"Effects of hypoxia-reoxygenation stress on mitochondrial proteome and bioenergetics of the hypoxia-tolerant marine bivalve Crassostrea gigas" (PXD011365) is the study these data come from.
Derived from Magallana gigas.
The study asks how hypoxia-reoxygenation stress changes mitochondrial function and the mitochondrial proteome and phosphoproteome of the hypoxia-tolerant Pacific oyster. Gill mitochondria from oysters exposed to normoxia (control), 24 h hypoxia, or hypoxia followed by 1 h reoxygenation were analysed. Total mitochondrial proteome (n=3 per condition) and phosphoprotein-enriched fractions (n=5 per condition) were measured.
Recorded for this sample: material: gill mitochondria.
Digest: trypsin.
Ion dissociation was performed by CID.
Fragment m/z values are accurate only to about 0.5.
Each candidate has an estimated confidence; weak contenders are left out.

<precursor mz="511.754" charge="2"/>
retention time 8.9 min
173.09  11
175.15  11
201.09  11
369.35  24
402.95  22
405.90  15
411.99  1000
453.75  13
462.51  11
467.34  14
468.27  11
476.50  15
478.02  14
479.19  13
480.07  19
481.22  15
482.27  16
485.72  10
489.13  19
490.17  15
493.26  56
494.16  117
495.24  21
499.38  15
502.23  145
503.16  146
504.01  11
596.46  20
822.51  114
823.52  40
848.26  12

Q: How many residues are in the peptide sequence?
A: 9 residues in total.

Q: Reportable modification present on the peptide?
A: Modifications to report: none.

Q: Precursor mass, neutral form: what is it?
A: Computed: 1021.493 Da. Method: (m/z − 1.00728) × 2.

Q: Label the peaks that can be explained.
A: y3 = 369.35, y7 = 822.51, y7 2+ = 411.99, y7-H2O 2+ = 402.95, y7 13C = 823.52

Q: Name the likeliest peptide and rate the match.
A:
1. AEPENLGHR | high, 99%

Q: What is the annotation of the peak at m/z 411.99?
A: m/z 411.99 is due to y7 2+, that is, the last 7 residues (PENLGHR), charge 2+.

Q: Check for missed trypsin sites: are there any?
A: The peptide contains none.

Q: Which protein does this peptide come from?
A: Talin-1 (A0A8W8NQ89), residues 1708 to 1716 (shared; other genes: 7).

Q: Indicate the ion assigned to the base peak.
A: m/z 411.99 corresponds to y7 2+, i.e. the last 7 residues (PENLGHR), charge 2+.